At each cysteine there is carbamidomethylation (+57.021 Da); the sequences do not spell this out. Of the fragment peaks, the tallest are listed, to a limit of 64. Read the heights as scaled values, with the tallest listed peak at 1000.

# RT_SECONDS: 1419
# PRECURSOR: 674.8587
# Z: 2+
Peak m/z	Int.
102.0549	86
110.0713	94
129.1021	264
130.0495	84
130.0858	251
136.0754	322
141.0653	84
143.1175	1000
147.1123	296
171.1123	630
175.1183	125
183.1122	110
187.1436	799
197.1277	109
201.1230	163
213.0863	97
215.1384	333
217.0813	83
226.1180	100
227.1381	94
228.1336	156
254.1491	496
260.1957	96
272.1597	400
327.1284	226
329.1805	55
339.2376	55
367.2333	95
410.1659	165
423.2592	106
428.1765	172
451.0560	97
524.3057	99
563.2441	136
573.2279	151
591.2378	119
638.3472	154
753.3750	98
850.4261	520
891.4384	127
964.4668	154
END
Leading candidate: AVTLNPDNTYIK
Certainty: 0.99
Intensity explained: 83%
Backbone bonds with an ion: 10 of 11
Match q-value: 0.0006
From protein: Interferon induced protein with tetratricopeptide repeats 5 (IFIT5, A0A9L0TSZ4)
Position in protein: 262-273
Protein's organism: Equus caballus
Observed mass: 1347.703 Da
Peak annotations:
y1-H2O	129.1021
y1-NH3	130.0858
immonium Y	136.0754
a2	143.1175
y1	147.1123
b2	171.1123
internal-VT-H2O	183.1122
internal-TL-CO	187.1436
internal-TL-H2O	197.1277
internal-VT	201.1230
internal-PD	213.0863
internal-TL	215.1384
internal-LN	228.1336
b3-H2O	254.1491
y2	260.1957
b3	272.1597
internal-NPD	327.1284
internal-TLN	329.1805
b4-H2O	367.2333
y3	423.2592
internal-PDNT	428.1765
y4	524.3057
internal-PDNTY	591.2378
y5	638.3472
y6	753.3750
y7	850.4261
y8	964.4668

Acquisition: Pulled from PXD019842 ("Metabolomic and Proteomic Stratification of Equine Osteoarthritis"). The sample was taken from Equus caballus. Proteins were proteolysed with trypsin. The measurements were made on Q Exactive.